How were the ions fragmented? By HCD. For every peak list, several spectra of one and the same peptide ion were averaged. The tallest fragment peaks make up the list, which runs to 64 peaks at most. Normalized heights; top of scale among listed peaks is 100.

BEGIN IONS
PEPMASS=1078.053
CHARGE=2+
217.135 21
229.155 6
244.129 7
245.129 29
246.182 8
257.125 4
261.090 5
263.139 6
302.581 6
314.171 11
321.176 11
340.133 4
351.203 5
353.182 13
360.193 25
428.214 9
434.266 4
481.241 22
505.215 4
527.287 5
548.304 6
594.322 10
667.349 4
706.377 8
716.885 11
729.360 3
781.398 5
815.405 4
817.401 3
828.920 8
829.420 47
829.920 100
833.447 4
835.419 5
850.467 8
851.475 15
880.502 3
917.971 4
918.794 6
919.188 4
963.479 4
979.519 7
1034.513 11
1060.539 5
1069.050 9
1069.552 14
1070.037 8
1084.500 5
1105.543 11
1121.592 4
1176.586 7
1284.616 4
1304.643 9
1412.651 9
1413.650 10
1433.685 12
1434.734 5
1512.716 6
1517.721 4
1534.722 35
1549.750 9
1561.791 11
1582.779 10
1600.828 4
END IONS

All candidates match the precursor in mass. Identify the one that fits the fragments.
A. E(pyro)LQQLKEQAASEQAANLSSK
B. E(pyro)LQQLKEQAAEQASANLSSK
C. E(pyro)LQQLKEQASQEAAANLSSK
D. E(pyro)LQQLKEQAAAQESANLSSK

Option: D; peptide: E(pyro)LQQLKEQAAAQESANLSSK. The matched b and y ions number 17 for A, 18 for B, 15 for C and 20 for D.

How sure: confident
Annotation: 829.420 [y16-NH3^2+], 481.241 [b4], 851.475 [b7], 1069.552 [precursor-NH3^2+], 353.182 [b3], 1433.685 [y14], 1561.791 [y15], 1105.543 [y11], 321.176 [y3], 1034.513 [y10], 594.322 [b5], 1069.050 [precursor-H2O^2+], 1304.643 [y13], 828.920 [y16-H2O^2+], 1070.037 [precursor-NH3^2+ iso1], 706.377 [y7], 1176.586 [y12], 979.519 [b8], 548.304 [y5], 781.398 [y15^2+], 835.419 [y8], 833.447 [b7-H2O], 1121.592 [b10], 257.125 [int(QQ)], 963.479 [y9], 434.266 [y4], 917.971 [b17^2+], 817.401 [y8-H2O]